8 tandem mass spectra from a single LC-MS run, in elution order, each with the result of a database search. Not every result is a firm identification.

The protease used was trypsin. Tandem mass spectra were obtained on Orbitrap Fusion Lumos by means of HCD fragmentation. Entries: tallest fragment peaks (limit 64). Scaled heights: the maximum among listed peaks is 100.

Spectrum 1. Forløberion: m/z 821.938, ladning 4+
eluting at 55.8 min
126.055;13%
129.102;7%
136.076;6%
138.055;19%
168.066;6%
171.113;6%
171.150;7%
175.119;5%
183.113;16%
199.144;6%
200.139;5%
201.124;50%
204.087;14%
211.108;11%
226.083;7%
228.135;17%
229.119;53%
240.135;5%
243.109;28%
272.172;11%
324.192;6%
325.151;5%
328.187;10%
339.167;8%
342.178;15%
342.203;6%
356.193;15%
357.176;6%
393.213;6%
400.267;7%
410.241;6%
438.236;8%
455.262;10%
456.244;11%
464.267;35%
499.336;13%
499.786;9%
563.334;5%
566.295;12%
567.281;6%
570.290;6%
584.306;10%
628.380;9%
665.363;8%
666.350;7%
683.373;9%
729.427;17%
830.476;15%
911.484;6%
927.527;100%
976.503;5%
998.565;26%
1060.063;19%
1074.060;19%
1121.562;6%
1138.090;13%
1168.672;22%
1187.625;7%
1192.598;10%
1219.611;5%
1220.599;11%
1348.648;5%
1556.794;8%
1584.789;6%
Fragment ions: 175.119 -> y1 +R, 272.172 -> y2 +P, 400.267 -> y3 +K, 499.336 -> y4 +V, 628.380 -> y5 +E, 729.427 -> y6 +T, 830.476 -> y7 +T, 927.527 -> y8 +P, 464.267 -> y8^2+, 998.565 -> y9 +A, 499.786 -> y9^2+, 1168.672 -> y11 +GL, 1556.794 -> y15, 1074.060 -> y20^2+, 1138.090 -> y22^2+ +GA, 1187.625 -> y23^2+ +V, 229.119 -> b2 +EV, 342.203 -> b3 +I, 456.244 -> b4 +N, 584.306 -> b5 +Q, 683.373 -> b6 +V, 911.484 -> b8 +VE, 455.262 -> y8-18^2+, 211.108 -> b2-18, 324.192 -> b3-18, 438.236 -> b4-18, 566.295 -> b5-18, 567.281 -> b5-17, 665.363 -> b6-18, 666.350 -> b6-17, 1219.611 -> b24-17^2+, 201.124 -> a2, 171.113 -> GL internal, 171.150 -> VV-28 internal, 199.144 -> VV internal, 200.139 -> IN-28 internal, 228.135 -> IN internal, 243.109 -> NQ internal, 328.187 -> VVE internal, 342.178 -> NQV internal, 356.193 -> INQ internal, 357.176 -> EVGA internal
Top candidate: EVINQVVEVGAPVT[+27.9949]HKGDESGLAPTTEVKPR
Estimated probability: 0.45
Other candidates: EVINQVVEVGAPVTHK[+27.9949]GDESGLAPTTEVKPR 0.20; EVINQVVEVGAPVTHKGDES[+27.9949]GLAPTTEVKPR 0.15

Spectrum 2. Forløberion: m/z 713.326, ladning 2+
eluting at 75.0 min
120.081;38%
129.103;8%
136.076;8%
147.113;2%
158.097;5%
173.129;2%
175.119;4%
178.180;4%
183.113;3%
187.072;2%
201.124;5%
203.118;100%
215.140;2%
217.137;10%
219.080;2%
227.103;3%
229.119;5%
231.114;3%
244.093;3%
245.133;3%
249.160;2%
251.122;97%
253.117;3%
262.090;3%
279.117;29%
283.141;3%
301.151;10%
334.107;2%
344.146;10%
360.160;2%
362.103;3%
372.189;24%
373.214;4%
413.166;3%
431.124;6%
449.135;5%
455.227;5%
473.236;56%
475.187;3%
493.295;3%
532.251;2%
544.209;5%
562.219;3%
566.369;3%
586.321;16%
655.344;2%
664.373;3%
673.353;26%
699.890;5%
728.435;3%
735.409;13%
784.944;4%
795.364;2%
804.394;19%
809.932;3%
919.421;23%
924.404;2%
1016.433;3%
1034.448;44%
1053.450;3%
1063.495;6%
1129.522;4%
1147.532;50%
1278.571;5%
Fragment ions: 147.113 -> y1 +K, 301.151 -> y3 +N[-17.0265]G, 372.189 -> y4 +A, 473.236 -> y5 +T, 586.321 -> y6 +I, 673.353 -> y7 +S, 804.394 -> y8 +M, 919.421 -> y9 +D, 1034.448 -> y10 +D, 1147.532 -> y11 +L, 1278.571 -> y12 +M, 279.117 -> b2 +FM, 129.103 -> y1-18, 283.141 -> y3-18, 455.227 -> y5-18, 655.344 -> y7-18, 1016.433 -> y10-18, 1129.522 -> y11-18, 251.122 -> a2, 173.129 -> SI-28 internal, 183.113 -> SI-18 internal, 201.124 -> SI internal, 215.140 -> IT internal, 217.137 -> ML-28 internal, 219.080 -> MS internal, 229.119 -> LD internal, 245.133 -> ML internal, 334.107 -> DMS internal, 344.146 -> LDD internal, 360.160 -> MLD internal, 362.103 -> DDM internal, 449.135 -> DDMS internal, 475.187 -> MLDD internal, 120.081 -> immonium F
Top candidate: FMLDDMSITAN[-17.0265]GK
Estimated probability: 0.75

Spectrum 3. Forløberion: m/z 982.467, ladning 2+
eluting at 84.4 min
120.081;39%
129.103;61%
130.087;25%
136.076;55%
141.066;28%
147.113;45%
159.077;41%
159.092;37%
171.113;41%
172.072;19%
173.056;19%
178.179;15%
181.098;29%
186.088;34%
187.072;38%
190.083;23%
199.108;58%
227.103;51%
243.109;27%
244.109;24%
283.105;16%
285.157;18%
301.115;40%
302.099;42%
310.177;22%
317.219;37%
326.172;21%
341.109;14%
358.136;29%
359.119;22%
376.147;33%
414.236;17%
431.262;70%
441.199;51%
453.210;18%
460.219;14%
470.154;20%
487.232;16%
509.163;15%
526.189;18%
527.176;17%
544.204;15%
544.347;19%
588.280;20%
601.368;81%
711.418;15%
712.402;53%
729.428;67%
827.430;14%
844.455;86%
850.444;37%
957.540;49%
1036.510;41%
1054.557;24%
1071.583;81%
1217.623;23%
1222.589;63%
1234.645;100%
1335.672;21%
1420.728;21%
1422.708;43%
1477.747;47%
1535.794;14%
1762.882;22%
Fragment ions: 147.113 -> y1 +K, 317.219 -> y3 +GI, 431.262 -> y4 +N, 544.347 -> y5 +L, 601.368 -> y6 +G, 729.428 -> y7 +Q, 844.455 -> y8 +D, 957.540 -> y9 +L, 1071.583 -> y10 +N, 1234.645 -> y11 +Y, 1420.728 -> y12 +W, 1477.747 -> y13 +G, 187.072 -> b2 +N[+0.9840]A, 302.099 -> b3 +D, 359.119 -> b4 +G, 544.204 -> b6 +QG, 129.103 -> y1-18, 130.087 -> y1-17, 414.236 -> y4-17, 712.402 -> y7-17, 827.430 -> y8-17, 1054.557 -> y10-17, 1217.623 -> y11-17, 341.109 -> b4-18, 470.154 -> b5-17, 526.189 -> b6-18, 527.176 -> b6-17, 159.077 -> a2, 171.113 -> GL internal, 172.072 -> NG internal, 173.056 -> DG internal, 186.088 -> GQ internal, 243.109 -> GQG internal, 244.109 -> GW internal, 285.157 -> GLN internal, 301.115 -> DGQ internal, 358.136 -> DGQG internal, 136.076 -> immonium Y, 159.092 -> immonium W
Top candidate: N[+0.9840]ADGQGWYNLDQGLNGIK
Estimated probability: 0.50
Other candidates: NADGQ[+0.9840]GWYNLDQGLNGIK 0.45

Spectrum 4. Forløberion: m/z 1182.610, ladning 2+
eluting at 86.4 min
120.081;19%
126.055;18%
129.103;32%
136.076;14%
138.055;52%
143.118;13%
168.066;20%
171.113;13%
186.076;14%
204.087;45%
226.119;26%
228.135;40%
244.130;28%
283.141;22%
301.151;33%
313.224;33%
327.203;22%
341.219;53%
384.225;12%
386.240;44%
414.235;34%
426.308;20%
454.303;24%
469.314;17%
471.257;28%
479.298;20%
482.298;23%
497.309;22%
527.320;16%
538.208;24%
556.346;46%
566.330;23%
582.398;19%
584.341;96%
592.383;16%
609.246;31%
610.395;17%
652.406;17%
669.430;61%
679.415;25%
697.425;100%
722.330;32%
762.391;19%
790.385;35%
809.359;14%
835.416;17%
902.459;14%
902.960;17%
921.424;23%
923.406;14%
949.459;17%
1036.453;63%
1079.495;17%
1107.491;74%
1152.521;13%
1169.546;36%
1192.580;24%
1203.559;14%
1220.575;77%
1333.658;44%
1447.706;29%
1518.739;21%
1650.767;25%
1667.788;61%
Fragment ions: 1169.546 -> y11, 1667.788 -> y16, 244.130 -> b2 +DK, 301.151 -> b3 +G, 414.235 -> b4 +I, 471.257 -> b5 +G, 584.341 -> b6 +L, 697.425 -> b7 +I, 902.459 -> b18^2+, 1152.521 -> y11-17, 1650.767 -> y16-17, 226.119 -> b2-18, 283.141 -> b3-18, 566.330 -> b6-18, 679.415 -> b7-18, 386.240 -> a4, 556.346 -> a6, 669.430 -> a7, 228.135 -> GIG internal, 341.219 -> ILN internal, 538.208 -> PGHMD internal, 609.246 -> PGHMDA internal, 902.960 -> b18^2+ M+1
Top candidate: DKGIGLIPTVNSPGHMDAILNAM
Estimated probability: 0.90

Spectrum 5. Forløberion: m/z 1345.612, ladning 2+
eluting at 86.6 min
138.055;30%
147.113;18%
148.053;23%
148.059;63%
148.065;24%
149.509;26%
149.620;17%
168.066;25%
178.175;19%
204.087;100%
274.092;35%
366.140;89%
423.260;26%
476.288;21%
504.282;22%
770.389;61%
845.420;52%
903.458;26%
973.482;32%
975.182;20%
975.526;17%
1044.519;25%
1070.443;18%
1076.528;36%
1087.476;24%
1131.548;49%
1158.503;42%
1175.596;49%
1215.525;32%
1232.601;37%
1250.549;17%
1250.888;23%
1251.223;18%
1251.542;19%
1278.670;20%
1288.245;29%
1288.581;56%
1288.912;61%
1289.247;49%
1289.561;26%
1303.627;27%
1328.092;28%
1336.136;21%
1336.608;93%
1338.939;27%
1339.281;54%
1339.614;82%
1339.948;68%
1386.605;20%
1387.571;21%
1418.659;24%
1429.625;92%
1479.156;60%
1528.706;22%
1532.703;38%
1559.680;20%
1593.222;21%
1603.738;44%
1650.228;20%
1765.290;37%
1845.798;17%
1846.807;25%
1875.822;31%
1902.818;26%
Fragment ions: 147.113 -> y1 +K, 423.260 -> y3 +YL, 845.420 -> y6 +GW[+15.9949]Y, 973.482 -> y7 +Q, 1044.519 -> y8 +A, 1131.548 -> y9 +S, 1232.601 -> y10 +T, 1303.627 -> y11 +A, 1418.659 -> y12 +D, 1532.703 -> y13 +N, 1603.738 -> y14 +A, 1215.525 -> y21^2+, 1087.476 -> b9, 1158.503 -> b10 +A, 1387.571 -> b12 +ND, 1559.680 -> b14 +AT, 1845.798 -> b17 +SAQ, 1902.818 -> b18 +G, 1070.443 -> b9-17, 1336.608 -> precursor-18^2+, 1846.807 -> b17 M+1
Top candidate: IFNFGTDEYANDATSAQGW[+15.9949]YYLK
Estimated probability: 0.70

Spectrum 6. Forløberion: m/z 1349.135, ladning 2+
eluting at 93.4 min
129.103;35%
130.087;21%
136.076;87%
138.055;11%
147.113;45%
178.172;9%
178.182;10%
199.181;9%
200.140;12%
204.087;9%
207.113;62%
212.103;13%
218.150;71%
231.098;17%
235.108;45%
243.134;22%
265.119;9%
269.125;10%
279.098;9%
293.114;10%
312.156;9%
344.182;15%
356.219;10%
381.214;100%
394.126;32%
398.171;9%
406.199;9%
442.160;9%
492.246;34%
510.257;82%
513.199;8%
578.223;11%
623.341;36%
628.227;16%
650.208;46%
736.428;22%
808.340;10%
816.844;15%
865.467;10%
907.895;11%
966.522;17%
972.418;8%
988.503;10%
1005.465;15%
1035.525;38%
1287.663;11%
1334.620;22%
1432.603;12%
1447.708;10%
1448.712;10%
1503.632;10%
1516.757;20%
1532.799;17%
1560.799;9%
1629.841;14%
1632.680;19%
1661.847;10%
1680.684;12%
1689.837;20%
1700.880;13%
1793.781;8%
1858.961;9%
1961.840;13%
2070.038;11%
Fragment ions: -
Top candidate: no confident match

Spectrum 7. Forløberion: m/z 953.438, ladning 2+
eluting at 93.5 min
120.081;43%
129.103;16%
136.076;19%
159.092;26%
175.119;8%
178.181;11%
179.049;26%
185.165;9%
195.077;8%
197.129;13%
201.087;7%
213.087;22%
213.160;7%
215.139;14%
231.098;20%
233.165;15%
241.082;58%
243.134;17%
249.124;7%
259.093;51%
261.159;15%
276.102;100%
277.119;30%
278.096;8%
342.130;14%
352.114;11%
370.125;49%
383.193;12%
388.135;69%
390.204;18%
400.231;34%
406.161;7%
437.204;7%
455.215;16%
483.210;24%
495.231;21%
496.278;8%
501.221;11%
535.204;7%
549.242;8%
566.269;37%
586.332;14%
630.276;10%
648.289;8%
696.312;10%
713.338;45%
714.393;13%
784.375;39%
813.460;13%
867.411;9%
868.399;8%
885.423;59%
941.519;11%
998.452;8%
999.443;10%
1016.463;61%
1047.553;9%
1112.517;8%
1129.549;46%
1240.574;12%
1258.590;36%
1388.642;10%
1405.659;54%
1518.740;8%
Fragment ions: 261.159 -> y2 +NK, 495.231 -> y4 +D[-18.0106]H, 566.269 -> y5 +A, 713.338 -> y6 +F, 784.375 -> y7 +A, 885.423 -> y8 +T, 1016.463 -> y9 +M, 1129.549 -> y10 +L, 1258.590 -> y11 +E, 1405.659 -> y12 +F, 1518.740 -> y13 +I, 259.093 -> b2 +EE, 388.135 -> b3 +E, 501.221 -> b4 +I, 648.289 -> b5 +F, 129.103 -> y1-18, 549.242 -> y5-17, 696.312 -> y6-17, 867.411 -> y8-18, 868.399 -> y8-17, 998.452 -> y9-18, 999.443 -> y9-17, 1112.517 -> y10-17, 1240.574 -> y11-18, 1388.642 -> y12-17, 241.082 -> b2-18, 370.125 -> b3-18, 483.210 -> b4-18, 630.276 -> b5-18, 231.098 -> a2, 215.139 -> EI-28 internal, 243.134 -> EI internal, 249.124 -> FE-28 internal, 277.119 -> FE internal, 390.204 -> EIF internal, 120.081 -> immonium F
Top candidate: EEEIFELMTAFAD[-18.0106]HNK
Estimated probability: 0.85

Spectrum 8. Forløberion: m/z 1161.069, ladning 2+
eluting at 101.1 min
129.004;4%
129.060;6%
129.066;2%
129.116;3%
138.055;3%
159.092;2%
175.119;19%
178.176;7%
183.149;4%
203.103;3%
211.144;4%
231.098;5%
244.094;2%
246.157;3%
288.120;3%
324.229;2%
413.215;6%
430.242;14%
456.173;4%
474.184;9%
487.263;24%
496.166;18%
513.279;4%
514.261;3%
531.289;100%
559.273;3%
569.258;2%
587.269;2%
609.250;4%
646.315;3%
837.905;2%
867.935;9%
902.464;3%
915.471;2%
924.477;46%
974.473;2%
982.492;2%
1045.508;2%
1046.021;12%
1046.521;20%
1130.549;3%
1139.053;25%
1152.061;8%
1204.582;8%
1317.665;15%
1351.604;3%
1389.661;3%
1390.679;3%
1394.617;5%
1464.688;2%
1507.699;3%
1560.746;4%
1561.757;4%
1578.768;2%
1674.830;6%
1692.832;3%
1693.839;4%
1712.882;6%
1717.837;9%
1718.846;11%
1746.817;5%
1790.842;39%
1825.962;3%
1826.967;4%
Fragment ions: 175.119 -> y1 +R, 246.157 -> y2 +A, 430.242 -> y4 +PS, 531.289 -> y5 +T, 646.315 -> y6 +D, 974.473 -> y9 +AWA, 1045.508 -> y10 +A, 1389.661 -> y14, 1712.882 -> y17 +PII, 1825.962 -> y18 +I, 1046.021 -> y21^2+ +GAD[+21.9819], 231.098 -> b2 +TE, 288.120 -> b3 +G, 496.166 -> b5 +AD[+21.9819], 609.250 -> b6 +I, 1046.521 -> b11, 1790.842 -> b18, 413.215 -> y4-17, 513.279 -> y5-18, 514.261 -> y5-17, 203.103 -> a2, 1152.061 -> precursor-18^2+, 129.066 -> GA internal, 183.149 -> IP-28 internal, 211.144 -> IP internal, 324.229 -> IPI internal, 159.092 -> immonium W, 1826.967 -> y18 M+1
Top candidate: TEGADIPIIGGMVAAWADTPSAR and a sodium ion in place of a proton (+21.982 Da), position not fixed by the fragments
Estimated probability: 0.90